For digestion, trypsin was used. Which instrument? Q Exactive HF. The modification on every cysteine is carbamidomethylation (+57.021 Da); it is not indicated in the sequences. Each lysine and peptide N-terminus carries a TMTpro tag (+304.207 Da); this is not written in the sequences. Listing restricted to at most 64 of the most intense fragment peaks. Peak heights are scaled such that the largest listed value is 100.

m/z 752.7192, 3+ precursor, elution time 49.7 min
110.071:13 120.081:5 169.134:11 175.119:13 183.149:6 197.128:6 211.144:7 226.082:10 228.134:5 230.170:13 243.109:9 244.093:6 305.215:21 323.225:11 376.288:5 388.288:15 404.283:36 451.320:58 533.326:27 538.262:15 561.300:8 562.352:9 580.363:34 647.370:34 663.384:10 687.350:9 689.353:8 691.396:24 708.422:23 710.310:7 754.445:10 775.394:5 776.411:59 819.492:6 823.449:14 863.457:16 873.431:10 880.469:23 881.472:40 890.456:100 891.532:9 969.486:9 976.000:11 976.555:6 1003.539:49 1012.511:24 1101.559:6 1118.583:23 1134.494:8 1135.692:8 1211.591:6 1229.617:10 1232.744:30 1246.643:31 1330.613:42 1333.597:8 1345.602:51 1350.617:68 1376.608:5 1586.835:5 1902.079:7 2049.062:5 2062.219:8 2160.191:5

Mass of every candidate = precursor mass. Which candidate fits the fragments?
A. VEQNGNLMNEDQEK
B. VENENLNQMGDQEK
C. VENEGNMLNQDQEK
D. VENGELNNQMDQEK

Candidate B, VENENLNQMGDQEK.

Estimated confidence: high, 99%
Annotation: internal-EN-H2O = 226.082 | internal-NL = 228.134 | internal-NQ = 243.109 | internal-EN = 244.093 | tag ion = 305.215 | a1 = 376.288 | b1 = 404.283 | y1 = 451.320 | b2 = 533.326 | y2-H2O = 562.352 | y2 = 580.363 | b3 = 647.370 | y3-NH3 = 691.396 | y3 = 708.422 | b4 = 776.411 | y4 = 823.449 | b5-NH3 = 873.431 | y5 = 880.469 | b5 = 890.456 | b6 = 1003.539